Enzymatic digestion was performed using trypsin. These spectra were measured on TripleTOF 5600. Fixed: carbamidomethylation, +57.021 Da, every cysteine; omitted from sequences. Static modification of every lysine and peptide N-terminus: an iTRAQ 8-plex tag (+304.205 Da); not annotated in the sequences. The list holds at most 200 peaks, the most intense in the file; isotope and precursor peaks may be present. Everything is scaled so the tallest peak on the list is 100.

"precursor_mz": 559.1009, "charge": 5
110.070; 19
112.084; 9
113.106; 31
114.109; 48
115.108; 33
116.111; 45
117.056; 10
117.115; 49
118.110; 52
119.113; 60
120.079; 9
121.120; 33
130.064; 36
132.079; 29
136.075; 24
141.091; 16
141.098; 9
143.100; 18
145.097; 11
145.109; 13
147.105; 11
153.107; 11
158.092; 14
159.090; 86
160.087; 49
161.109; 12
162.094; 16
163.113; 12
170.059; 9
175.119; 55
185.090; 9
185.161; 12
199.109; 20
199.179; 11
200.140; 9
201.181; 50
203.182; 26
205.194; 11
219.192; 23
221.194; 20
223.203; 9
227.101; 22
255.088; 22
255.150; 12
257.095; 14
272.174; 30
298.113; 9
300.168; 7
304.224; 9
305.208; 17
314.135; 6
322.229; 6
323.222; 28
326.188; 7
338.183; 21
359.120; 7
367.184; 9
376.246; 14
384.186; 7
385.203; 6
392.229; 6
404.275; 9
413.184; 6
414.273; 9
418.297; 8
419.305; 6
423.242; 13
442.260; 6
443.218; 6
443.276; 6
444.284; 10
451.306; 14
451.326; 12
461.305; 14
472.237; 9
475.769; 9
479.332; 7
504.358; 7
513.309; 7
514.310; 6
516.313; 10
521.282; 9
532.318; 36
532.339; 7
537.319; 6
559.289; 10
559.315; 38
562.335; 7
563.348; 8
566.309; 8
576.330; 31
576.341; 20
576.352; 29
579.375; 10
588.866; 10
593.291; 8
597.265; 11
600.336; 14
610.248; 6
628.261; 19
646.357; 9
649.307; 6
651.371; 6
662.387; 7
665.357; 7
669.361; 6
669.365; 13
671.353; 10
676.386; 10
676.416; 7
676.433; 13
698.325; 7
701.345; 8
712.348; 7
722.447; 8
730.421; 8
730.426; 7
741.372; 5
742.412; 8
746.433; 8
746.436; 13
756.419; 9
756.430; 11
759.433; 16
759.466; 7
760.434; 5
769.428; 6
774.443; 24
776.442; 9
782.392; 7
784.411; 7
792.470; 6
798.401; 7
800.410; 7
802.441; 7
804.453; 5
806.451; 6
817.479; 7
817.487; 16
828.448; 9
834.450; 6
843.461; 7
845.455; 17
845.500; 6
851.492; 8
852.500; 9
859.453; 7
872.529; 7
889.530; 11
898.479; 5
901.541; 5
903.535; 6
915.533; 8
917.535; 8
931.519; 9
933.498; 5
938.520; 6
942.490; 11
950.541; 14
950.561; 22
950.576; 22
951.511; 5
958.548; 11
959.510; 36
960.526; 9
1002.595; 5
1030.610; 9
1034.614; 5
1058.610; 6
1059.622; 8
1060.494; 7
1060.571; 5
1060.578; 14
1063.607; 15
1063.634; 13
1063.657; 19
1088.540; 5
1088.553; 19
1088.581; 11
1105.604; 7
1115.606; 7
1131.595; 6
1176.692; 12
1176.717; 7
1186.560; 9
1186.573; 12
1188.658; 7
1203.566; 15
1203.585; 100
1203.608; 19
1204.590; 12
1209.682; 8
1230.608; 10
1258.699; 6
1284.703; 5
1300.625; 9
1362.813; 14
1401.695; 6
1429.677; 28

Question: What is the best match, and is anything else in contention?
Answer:
1. RDPTANEDPEWILVEKDR (confident, 99%)

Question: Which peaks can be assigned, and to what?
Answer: y1 +R 175.12, y3 +KD 722.45, y4 +E 851.49, y5 +V 950.56, y6 +L 1063.63, y6++ 532.32, y7 +I 1176.72, y7++ 588.87, y8 +W 1362.81, y9++ +E 746.44, b1 +R 461.31, b2 +D 576.34, b4 +PT 774.44, b5++ +A 423.24, b6 +N 959.51, b7 +E 1088.55, b8 +D 1203.59, b9 +P 1300.63, b10 +E 1429.68, y1-NH3 158.09, y4-NH3 834.45, y11-H2O++ 843.46, b4-H2O 756.43, b5-NH3 828.45, b6-NH3 942.49, b8-NH3 1186.57, b8-H2O++ 593.29, a6 931.52, a7 1060.57, a10 1401.70, DPT internal 314.14, NED internal 359.12, PTAN internal 384.19, PEW internal 413.18, VEKD internal 776.44, imm W 159.09, reporter 113.11, reporter 114.11, reporter 115.11, reporter 116.11, reporter 117.12, reporter 118.11, reporter 119.11, reporter 121.12, b8 isotope 1204.59